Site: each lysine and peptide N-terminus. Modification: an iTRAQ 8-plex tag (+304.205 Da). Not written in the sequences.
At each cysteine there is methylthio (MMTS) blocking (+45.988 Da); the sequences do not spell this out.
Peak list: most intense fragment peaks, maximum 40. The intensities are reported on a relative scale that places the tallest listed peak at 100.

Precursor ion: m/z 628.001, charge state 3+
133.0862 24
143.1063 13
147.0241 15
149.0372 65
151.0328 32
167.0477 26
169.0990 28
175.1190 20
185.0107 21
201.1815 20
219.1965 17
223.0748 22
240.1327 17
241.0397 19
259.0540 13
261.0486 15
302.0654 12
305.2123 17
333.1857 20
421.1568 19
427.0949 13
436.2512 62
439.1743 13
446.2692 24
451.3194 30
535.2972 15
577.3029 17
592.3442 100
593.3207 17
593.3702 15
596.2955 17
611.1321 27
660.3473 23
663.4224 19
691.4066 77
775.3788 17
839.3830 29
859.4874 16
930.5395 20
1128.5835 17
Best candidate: MVGVPAALDM(+15.99)MLTGR (moderate) / MVGVPAALDMM(+15.99)LTGR (very weak)
The peaks do not settle the modification site.
Protein: Trifunctional enzyme subunit alpha, mitochondrial (HADHA, P40939) | Organism: Homo sapiens | Precursor neutral mass: 1880.981 Da
Annotation for the first candidate: [(175.1190, "y1"), (240.1327, "int PAA"), (305.2123, "intact tag"), (333.1857, "y3"), (436.2512, "b1"), (446.2692, "y4"), (577.3029, "y5"), (592.3442, "b3"), (596.2955, "y11++"), (660.3473, "y6-CH4SO"), (691.4066, "b4"), (775.3788, "y7-CH4SO"), (839.3830, "y7"), (859.4874, "b6"), (930.5395, "b7")]

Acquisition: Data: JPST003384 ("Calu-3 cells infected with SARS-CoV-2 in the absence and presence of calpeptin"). Organism of origin: Homo sapiens. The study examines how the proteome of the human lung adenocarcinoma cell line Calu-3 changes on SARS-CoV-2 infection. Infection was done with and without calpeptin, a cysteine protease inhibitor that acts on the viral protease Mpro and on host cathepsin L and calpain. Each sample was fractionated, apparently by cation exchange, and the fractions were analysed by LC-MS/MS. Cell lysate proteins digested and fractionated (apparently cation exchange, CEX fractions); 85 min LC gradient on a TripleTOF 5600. Sample conditions: strain: Calu-3; material: cells. Digestion was done with trypsin. Which instrument? TripleTOF 5600.